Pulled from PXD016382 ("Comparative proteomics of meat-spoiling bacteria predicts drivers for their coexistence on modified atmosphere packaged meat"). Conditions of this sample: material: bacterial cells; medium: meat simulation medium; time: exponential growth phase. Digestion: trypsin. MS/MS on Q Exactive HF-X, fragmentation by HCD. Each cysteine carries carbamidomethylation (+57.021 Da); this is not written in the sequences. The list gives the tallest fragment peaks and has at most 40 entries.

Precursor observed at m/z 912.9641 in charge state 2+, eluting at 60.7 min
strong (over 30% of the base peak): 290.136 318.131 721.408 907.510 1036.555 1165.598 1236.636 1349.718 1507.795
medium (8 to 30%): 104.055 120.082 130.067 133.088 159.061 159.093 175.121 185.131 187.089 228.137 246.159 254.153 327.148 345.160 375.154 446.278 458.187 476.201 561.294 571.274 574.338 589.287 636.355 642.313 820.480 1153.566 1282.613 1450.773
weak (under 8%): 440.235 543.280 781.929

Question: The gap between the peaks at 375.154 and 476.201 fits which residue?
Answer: The spacing of 101.047 matches threonine (T), whose residue mass is 101.048.

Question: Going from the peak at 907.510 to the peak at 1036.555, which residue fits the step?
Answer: The residue mass of glutamate (E) is 129.043, which matches the gap of 129.045.

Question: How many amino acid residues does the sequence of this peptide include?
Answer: Peptide length = 16 residues.

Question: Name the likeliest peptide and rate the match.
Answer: MWGTLAEESVFQSIAR, 99%

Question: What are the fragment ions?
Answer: 175.12 y1+, 246.16 y2+, 446.28 y4+, 574.34 y5+, 721.41 y6+, 820.48 y7+, 907.51 y8+, 1036.56 y9+, 1165.60 y10+, 1236.64 y11+, 1349.72 y12+, 1450.77 y13+, 1507.80 y14+, 318.13 b2+, 375.15 b3+, 476.20 b4+, 589.29 b5+, 458.19 b4-H2O+, 571.27 b5-H2O+, 642.31 b6-H2O+, 290.14 a2+, 561.29 a5+, 185.13 LA internal, 327.15 WGT-H2O internal, 345.16 WGT internal, 104.06 M immonium, 120.08 F immonium, 159.09 W immonium

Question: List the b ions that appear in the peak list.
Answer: b2, b3, b4 and b5.